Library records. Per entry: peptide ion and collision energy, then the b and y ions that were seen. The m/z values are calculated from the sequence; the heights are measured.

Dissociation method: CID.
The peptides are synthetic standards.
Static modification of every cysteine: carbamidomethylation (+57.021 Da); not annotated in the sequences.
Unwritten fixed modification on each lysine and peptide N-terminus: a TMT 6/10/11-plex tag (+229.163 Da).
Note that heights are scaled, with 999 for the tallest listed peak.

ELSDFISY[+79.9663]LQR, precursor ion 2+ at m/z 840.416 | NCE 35
303.178 30 y2
359.213 260 b1
373.665 70 y5^2
416.262 80 y3
430.207 120 y6^2
472.297 210 b2
503.742 50 y7^2
559.329 230 b3
561.255 80 y8^2
604.771 150 y9^2
659.291 110 y4
661.313 180 y10^2
674.356 999 b4
746.323 290 y5
821.424 709 b5
859.407 180 y6
934.508 310 b6
1006.476 769 y7
1021.540 140 b7
1121.503 170 y8
1208.535 220 y9
1264.570 50 b8
1321.619 160 y10
1377.654 50 b9
1505.713 200 b10